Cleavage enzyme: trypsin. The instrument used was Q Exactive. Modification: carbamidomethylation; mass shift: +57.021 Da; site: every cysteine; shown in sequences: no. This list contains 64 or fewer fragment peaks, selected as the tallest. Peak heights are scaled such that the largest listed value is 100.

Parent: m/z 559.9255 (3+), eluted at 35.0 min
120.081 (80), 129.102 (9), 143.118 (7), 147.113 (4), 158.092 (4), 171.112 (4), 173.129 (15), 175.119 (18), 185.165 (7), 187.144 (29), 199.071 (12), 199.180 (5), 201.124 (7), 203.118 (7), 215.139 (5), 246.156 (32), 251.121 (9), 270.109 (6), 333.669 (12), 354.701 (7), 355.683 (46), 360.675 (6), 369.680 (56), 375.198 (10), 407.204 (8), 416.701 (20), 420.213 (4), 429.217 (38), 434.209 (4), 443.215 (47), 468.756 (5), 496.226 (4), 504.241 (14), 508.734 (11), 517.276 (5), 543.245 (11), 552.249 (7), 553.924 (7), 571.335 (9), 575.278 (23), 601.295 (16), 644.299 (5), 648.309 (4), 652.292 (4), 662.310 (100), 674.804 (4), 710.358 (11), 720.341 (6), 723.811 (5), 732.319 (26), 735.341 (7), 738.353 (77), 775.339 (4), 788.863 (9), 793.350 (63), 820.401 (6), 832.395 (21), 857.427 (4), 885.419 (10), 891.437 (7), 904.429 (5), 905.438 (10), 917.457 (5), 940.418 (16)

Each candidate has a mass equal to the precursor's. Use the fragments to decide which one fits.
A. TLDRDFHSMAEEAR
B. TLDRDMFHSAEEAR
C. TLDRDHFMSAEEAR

Select C (TLDRDHFMSAEEAR). Match counts for b and y ions: 15 for A, 14 for B and 20 for C.

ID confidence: secure, 99%
Assignments:
175.119	y1
246.156	y2
375.198	y3
504.241	y4
575.278	y5
662.310	y6
793.350	y7
940.418	y8
674.804	y11(2+)
732.319	y12(2+)
788.863	y13(2+)
215.139	b2
601.295	b5
738.353	b6
369.680	b6(2+)
885.419	b7
443.215	b7(2+)
508.734	b8(2+)
552.249	b9(2+)
652.292	b11(2+)
158.092	y1-NH3
644.299	y6-H2O
775.339	y7-H2O
723.811	y12-NH3(2+)
720.341	b6-H2O
360.675	b6-H2O(2+)
434.209	b7-H2O(2+)
543.245	b9-H2O(2+)
187.144	a2
710.358	a6
857.427	a7
553.924	precursor-H2O(3+)
120.081	immonium F